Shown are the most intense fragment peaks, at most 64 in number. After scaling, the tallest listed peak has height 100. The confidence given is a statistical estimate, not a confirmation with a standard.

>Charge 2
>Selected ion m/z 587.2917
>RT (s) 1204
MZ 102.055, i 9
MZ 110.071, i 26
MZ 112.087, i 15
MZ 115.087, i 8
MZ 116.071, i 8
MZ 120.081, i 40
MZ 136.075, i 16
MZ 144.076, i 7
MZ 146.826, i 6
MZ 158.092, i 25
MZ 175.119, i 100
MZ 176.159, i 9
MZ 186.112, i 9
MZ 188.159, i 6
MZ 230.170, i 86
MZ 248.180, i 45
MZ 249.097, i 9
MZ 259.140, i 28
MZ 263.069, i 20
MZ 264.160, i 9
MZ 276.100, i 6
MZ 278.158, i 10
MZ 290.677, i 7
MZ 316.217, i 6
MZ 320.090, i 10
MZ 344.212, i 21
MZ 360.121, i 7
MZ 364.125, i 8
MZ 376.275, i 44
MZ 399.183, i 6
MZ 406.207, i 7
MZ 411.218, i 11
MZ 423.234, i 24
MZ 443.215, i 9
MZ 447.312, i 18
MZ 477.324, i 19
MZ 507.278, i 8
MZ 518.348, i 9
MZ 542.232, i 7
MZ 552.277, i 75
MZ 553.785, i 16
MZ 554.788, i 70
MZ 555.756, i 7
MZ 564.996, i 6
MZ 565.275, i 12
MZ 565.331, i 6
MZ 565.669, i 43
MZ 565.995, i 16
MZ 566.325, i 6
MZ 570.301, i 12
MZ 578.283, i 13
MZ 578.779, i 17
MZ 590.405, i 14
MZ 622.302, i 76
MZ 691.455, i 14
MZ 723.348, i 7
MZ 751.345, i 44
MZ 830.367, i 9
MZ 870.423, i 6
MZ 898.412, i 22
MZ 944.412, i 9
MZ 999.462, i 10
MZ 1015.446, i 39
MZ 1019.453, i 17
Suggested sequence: (tmt)-NYDEFTR
Match confidence: confident, 99%
PTMs: a TMT 6/10/11-plex tag on the N-terminus | Molecular formula: C49[13C]4H77N12[15N]O17 | Calculated monoisotopic mass: 1172.5665 Da | Error: +2.0 ppm | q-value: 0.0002 | Taxon: Oceanidesulfovibrio marinus | Neutral mass: 1172.569 Da | Order taken from the database: none
Fragment ions: 175.12 y1, 230.17 tag ion, 622.30 b3, 552.28 y4, 751.35 b4, 120.08 F immonium, 259.14 y2-NH3, 158.09 y1-NH3, 423.23 y3, 898.41 b5, 344.21 b1, 578.78 prec-NH3^2, 136.08 Y immonium, 112.09 R-NH3 immonium, 578.28 prec-H2O^2, 999.46 b6, 102.06 E immonium, 830.37 y6, 507.28 b2, 406.21 y3-NH3, 723.35 a4, 316.22 a1, 870.42 a5

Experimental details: The sample derives from Oceanidesulfovibrio marinus. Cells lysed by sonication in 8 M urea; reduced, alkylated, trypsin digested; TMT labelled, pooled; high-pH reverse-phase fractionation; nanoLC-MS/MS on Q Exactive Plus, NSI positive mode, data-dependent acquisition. The sample: run type: fraction series; strain: CS1; material: cells. For digestion, trypsin was used. MS/MS on Q Exactive Plus, fragmentation by HCD.